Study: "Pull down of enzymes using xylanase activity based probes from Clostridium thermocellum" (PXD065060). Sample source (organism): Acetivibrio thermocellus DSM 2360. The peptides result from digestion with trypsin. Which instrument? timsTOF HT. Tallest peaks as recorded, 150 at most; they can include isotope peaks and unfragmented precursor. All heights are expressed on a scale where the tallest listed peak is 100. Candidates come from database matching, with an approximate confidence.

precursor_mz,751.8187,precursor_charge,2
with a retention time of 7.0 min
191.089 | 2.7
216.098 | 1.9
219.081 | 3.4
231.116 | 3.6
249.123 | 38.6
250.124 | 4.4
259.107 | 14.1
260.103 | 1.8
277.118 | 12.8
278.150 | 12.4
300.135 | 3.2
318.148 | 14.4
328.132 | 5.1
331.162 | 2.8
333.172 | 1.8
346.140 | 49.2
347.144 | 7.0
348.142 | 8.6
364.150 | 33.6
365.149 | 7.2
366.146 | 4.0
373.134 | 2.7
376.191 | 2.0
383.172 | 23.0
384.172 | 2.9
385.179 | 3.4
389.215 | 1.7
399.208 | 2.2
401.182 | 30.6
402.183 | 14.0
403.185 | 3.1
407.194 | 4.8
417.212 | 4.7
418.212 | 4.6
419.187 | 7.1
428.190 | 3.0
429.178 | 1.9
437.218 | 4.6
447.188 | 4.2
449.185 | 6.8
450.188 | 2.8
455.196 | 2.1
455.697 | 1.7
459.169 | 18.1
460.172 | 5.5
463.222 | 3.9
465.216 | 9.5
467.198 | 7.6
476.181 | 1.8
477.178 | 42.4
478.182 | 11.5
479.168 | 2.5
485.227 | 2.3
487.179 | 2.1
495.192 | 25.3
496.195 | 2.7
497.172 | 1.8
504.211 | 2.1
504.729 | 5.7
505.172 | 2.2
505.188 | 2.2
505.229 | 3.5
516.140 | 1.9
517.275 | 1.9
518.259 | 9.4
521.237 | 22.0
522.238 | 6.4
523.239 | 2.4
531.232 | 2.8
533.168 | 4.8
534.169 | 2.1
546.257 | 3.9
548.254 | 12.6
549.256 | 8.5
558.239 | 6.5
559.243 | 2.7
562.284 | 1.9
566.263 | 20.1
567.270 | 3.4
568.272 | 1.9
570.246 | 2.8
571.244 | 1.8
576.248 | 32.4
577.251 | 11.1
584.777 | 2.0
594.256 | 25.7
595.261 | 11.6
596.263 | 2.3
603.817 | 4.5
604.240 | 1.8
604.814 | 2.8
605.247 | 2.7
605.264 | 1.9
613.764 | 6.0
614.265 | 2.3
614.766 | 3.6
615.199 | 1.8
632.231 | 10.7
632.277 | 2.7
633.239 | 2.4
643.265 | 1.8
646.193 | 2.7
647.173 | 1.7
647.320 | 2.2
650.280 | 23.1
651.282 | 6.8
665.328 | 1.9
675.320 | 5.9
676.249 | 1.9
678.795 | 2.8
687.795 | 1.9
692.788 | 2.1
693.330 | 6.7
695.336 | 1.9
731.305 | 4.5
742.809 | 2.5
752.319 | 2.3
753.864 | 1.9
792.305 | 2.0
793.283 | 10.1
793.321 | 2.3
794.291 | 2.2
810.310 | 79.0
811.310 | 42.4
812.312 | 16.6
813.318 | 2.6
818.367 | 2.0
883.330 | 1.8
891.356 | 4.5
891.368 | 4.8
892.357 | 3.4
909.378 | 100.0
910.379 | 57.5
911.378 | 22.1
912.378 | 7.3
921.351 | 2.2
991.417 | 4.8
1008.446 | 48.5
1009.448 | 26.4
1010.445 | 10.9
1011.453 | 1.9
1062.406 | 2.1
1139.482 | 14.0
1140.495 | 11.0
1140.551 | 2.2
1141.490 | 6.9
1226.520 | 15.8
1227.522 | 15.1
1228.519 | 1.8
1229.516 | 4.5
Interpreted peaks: int. SM 219.081, int. MV 231.116, a2 249.123, a2 iso1 250.124, b2-H2O 259.107, b2 277.118, y2 278.150, int. SMV-H2O 300.135, int. SMV 318.148, b3-H2O 346.140, b3-H2O iso1 347.144, b3 364.150, int. FSM 366.146, int. ENE 373.134, y3 407.194, y7++ 455.196, y7++ iso1 455.697, int. FSMV 465.216, a4 467.198, b4-H2O 477.178, b4-H2O iso1 478.182, b4 495.192, b4 iso1 496.195, y4-NH3 504.211, y8++ 504.729, y8++ iso1 505.229, y4 521.237, y4 iso1 522.238, y4 iso2 523.239, int. C[Carbamidomethyl]ENE 533.168, int. C[Carbamidomethyl]ENE iso1 534.169, a5 566.263, a5 iso1 567.270, a5 iso2 568.272, y9++ 570.246, b5-H2O 576.248, b5-H2O iso1 577.251, b5 594.256, b5 iso1 595.261, b5 iso2 596.263, y10-NH3++ 605.247, y10++ 613.764, y10++ iso1 614.265, y5 650.280, y5 iso1 651.282, a6 665.328, b6-H2O 675.320, b6 693.330, precursor-H2O++ 742.809, y6-H2O 792.305, y6-NH3 793.283, y6-NH3 iso1 794.291, y6 810.310, y6 iso1 811.310, y6 iso2 812.312, y6 iso3 813.318, y7-H2O 891.368, y7 909.378, y7 iso1 910.379, y7 iso2 911.378, y7 iso3 912.378, y8-NH3 991.417, y8 1008.446, y8 iso1 1009.448, y8 iso2 1010.445, y8 iso3 1011.453, y9 1139.482, y9 iso1 1140.495, y9 iso2 1141.490, y10 1226.520, y10 iso1 1227.522, y10 iso2 1228.519
Rank 1: EFSMVVC[Carbamidomethyl]ENEMK - 99%
Mass error: -1.5 ppm
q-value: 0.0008
Neutral mass: 1501.623 Da
Residues the ladder does not order: E1-F2, M11-K12